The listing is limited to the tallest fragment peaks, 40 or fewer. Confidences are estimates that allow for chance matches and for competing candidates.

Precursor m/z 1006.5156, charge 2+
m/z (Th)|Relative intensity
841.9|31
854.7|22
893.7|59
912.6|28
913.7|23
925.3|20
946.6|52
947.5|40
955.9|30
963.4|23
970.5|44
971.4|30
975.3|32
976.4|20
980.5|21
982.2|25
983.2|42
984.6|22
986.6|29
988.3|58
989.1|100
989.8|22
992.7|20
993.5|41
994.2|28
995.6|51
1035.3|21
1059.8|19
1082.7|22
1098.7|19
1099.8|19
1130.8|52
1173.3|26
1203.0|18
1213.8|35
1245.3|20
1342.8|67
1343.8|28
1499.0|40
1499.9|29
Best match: IQAQIQEAALEEDDTPLK [toss-up, 60%]; else NFNYTEAMELEIIRLR [long shot, 5%]
Observed mass: 2011.017 Da
Matched peaks (top candidate): y8 946.6, y10 1130.8, y8 13C 947.5

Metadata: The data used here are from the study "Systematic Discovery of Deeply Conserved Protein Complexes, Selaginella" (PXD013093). Derived from Selaginella moellendorffii. Experimental condition: run type: fraction series; material: green tissue; extract: native protein extract, size exclusion chromatography; fraction: SEC fraction 05. Digestion enzyme: trypsin. Recorded on Orbitrap Fusion Lumos. MS2 resolution: low (0.5 m/z tolerance).